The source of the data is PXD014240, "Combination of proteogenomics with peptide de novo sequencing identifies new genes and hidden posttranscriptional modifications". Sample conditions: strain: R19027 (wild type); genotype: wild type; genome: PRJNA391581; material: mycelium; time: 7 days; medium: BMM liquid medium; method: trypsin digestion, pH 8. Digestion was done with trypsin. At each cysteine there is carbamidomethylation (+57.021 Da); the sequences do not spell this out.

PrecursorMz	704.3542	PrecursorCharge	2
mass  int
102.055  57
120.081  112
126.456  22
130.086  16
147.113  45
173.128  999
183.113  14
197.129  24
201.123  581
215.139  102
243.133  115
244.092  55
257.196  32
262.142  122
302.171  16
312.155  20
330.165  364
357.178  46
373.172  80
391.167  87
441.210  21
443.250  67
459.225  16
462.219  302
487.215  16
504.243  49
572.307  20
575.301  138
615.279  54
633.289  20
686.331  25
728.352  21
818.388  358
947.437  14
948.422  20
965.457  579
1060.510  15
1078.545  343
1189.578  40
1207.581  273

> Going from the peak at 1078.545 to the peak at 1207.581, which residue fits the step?
The distance between the peaks is 129.036, which fits the residue mass of glutamate (E), 129.043.

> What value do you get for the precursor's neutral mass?
Computed: 1406.694 Da. Method: (m/z − 1.00728) × 2.

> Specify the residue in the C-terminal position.
K (lysine).

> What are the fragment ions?
immonium E (102.055); immonium F (120.081); y1-NH3 (130.086); y1 (147.113); a2 (173.128); b2-H2O (183.113); b2 (201.123); int(LE-CO) (215.139); int(LE) (243.133); int(NE) (244.092); y2 (262.142); a3 (302.171); b3-H2O (312.155); b3 (330.165); int(NEI) (357.178); y3-H2O (373.172); b4 (443.250); y4 (462.219); int(ELFN) (504.243); b5-H2O (572.307); y5 (575.301); y6-H2O (686.331); y7 (818.388); y8-H2O (947.437); y8-NH3 (948.422); y8 (965.457); y9 (1078.545); y10-H2O (1189.578); y10 (1207.581)

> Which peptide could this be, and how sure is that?
SLELFNEIAEDK
Confidence: 0.99

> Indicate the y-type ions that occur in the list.
y1, y2, y4, y5, y7, y8, y9 and y10.

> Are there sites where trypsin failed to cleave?
No.

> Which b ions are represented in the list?
b2, b3 and b4.

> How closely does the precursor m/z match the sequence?
The m/z should be 704.3537 in theory, so the error is +0.7 ppm.